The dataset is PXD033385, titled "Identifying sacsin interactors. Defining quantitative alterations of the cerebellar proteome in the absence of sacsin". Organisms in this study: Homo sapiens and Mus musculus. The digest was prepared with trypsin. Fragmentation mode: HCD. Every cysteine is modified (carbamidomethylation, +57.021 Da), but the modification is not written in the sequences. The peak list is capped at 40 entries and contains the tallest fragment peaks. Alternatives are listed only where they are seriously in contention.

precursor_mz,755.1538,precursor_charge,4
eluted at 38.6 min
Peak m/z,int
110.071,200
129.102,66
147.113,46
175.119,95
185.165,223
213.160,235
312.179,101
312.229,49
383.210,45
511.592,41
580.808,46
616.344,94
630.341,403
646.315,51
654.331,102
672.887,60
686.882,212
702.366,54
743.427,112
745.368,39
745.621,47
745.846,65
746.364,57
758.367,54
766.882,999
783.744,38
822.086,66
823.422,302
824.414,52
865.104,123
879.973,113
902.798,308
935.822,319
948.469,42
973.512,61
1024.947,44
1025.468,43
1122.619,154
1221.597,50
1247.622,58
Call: VLVLEDRAPEHIIPQPTQTDRAPEHR
Confidence: 99%
Runners-up: none in contention
Modifications: none; Molecular formula: C131H213N41O41; Mass error: +0.6 ppm; Explained intensity: 77%; Backbone bonds with an ion: 14 of 25; Protein: Microtubule-associated protein 1A (Map1a, Q9QYR6); Protein positions: 1479-1504; Neutral mass: 3016.586 Da; Stretches of unproven order: R7-E10, P14-Q15, P16-D20, R21-E24
Explained peaks:
110.071: imm H
175.119: y1
185.165: a2
213.160: b2
312.179: y2
312.229: b3
383.210: y6 2+
511.592: y13 3+
630.341: b11 2+
654.331: y11 2+
686.882: b12 2+
743.427: b13 2+
758.367: y13-NH3 2+
766.882: y13 2+
783.744: y20 3+
822.086: y21 3+
823.422: y14 2+
865.104: y22 3+
879.973: y15 2+
935.822: y24 3+
973.512: y25 3+
1122.619: b10